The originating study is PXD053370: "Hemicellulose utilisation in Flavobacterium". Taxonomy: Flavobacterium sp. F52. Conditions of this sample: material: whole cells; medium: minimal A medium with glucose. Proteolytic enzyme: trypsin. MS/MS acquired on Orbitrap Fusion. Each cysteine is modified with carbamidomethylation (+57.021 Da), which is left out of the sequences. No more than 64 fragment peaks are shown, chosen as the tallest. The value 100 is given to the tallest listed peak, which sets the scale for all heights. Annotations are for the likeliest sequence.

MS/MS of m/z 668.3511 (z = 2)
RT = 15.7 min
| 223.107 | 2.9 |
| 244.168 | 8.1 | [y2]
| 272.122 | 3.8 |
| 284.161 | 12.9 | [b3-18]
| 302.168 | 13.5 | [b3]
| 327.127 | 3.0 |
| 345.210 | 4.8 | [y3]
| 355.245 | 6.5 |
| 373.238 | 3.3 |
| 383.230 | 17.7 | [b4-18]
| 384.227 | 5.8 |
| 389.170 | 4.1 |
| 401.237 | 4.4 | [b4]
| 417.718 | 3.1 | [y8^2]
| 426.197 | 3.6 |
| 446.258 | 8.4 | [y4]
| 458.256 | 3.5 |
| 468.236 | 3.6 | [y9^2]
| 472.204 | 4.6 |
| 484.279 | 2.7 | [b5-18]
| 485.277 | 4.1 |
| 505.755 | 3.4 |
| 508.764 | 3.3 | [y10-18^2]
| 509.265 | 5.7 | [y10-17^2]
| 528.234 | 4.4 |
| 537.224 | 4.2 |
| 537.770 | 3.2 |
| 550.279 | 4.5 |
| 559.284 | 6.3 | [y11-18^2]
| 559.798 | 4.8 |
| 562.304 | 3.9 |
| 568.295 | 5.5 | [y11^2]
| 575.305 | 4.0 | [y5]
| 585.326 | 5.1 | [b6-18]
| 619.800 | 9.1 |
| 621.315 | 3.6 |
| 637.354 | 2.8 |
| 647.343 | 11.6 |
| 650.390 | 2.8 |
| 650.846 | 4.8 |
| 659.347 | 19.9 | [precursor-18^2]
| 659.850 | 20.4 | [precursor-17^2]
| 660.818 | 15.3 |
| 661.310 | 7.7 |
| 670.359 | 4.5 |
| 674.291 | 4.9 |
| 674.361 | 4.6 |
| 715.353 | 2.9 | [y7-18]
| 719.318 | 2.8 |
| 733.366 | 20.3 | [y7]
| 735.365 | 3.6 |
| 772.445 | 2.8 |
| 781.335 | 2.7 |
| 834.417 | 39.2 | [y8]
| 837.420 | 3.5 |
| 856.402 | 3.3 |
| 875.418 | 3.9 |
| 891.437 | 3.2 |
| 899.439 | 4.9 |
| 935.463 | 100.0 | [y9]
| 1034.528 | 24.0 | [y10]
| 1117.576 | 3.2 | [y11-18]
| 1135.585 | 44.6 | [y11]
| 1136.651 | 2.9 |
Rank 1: TVTVTTSAETTPK, high
Mods: none | Elemental formula: C56H98N14O23 | Monoisotopic mass: 1334.6929 Da | Precursor error: -3.9 ppm | Cleavages seen: 9 of 12 | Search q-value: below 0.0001 | Precursor neutral mass: 1334.688 Da | Residues the ladder does not order: T1-V2, S7-A8, P12-K13